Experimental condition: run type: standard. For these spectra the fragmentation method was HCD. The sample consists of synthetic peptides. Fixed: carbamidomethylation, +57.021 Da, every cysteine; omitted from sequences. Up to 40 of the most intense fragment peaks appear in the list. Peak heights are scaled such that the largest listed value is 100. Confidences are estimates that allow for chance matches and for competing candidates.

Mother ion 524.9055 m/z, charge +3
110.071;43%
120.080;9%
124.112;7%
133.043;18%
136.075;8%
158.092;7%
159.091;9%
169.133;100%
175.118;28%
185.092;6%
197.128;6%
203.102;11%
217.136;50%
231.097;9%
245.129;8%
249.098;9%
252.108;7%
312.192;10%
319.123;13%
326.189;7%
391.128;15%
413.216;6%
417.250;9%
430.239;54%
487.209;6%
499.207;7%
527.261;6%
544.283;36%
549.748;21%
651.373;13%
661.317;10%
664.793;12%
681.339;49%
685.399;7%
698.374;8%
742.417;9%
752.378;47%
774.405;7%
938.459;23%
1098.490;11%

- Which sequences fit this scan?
    LMTECWAHNPASR	99%

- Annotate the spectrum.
  immonium H 110.071; immonium C(cam) 133.043; y(1)-NH3 158.092; immonium W 159.091; y(1) 175.118; int TE-CO 203.102; a(2) 217.136; int TE 231.097; b(2) 245.129; int HN 252.108; int TEC 391.128; y(4)-NH3 413.216; y(4) 430.239; y(12)+++ 487.209; y(5)-NH3 527.261; y(5) 544.283; y(9)++ 549.748; y(11)++ 664.793; y(6) 681.339; y(7) 752.378; y(8) 938.459; y(9) 1098.490